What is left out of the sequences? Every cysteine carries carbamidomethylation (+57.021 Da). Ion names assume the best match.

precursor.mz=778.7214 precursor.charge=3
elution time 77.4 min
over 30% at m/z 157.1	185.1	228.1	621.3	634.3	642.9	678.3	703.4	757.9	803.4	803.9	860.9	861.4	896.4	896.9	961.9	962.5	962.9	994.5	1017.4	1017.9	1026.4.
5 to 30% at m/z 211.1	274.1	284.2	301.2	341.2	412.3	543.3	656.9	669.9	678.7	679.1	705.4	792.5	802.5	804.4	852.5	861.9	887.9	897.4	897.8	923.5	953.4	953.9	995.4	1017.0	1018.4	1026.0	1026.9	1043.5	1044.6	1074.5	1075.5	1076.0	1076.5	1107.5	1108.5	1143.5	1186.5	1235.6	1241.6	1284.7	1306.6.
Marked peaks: y3 +GHK (341.2); y4 2+ +N (228.1); y6 +HL (705.4); y7 +S (792.5); y8 +M (923.5); y9 +A (994.5); y10 +L (1107.5); y11 +Q (1235.6); y12 +A (1306.6); y15 2+ +GNQ (803.4); y16 2+ +D (861.4); y17 2+ +A (896.9); y18 2+ +M (961.9); y20 2+ +VQ (1076.0); b2 +AL (185.1); b4 +VQ (412.3); b5 +M (543.3); a2 (157.1); y2 or b3 (284.2); b20-H2O 2+ or y19-H2O 2+ (1017.0); y19 2+ or b20 2+ (1026.0); y9 13C (995.4); y10 13C (1108.5)
Candidates, best first:
1) ALVQMADGNQAQLAMSHLNGHK	near certain
Monoisotopic mass: 2333.1369 Da | Mass error: +2.4 ppm | Protein's organism: Homo sapiens | Cleavage: one end was not made by the enzyme

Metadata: Sample source (organism): Homo sapiens. Digestion enzyme: trypsin. Data were collected with HCD fragmentation on Orbitrap Fusion Lumos. Fragment tolerance: 0.5 m/z.